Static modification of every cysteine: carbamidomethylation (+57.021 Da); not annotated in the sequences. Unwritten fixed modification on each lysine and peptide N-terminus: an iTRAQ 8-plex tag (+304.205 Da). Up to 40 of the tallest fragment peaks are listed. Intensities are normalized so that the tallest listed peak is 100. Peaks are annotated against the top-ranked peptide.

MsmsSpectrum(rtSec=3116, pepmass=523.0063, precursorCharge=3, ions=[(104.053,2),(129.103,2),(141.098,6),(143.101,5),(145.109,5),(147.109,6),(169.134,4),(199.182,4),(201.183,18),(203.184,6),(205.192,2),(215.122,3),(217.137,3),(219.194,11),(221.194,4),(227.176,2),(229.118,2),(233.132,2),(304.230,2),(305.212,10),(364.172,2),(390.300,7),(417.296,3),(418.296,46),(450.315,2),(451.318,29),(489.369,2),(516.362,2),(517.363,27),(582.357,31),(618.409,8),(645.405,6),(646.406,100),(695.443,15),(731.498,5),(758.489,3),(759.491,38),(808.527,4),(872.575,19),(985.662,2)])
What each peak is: y1 +K at 451.318 | y2 +M at 582.357 | y3 +L at 695.443 | y4 +L at 808.527 | b1 +I at 418.296 | b2 +V at 517.363 | b3 +E at 646.406 | b4 +I at 759.491 | b5 +L at 872.575 | b6 +L at 985.662 | a1 at 390.300 | a2 at 489.369 | a3 at 618.409 | a4 at 731.498 | internal-IL-CO at 199.182 | internal-IL at 227.176 | internal-VE at 229.118 | M immonium at 104.053 | whole tag at 305.212
Peptide matches:
1. IVEILLMK: 99%
Precursor error: -4.4 ppm; Explained intensity: 78%; Measured neutral mass: 1565.997 Da; Order not shown by the fragments: none

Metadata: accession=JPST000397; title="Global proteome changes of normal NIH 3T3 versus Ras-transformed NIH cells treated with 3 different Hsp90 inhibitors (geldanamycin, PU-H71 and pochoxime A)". The sample was prepared from Mus musculus. Experimental condition: material: cultured fibroblast cells; time: 24 h treatment; medium: DMEM with 10% fetal bovine serum; mixed in run: normal NIH-3T3 and Ras-transformed NIH-3T3 cells treated with vehicle (DMSO), geldanamycin, PU-H71 or pochoxime A. The digest was prepared with trypsin. The instrument was TripleTOF 5600.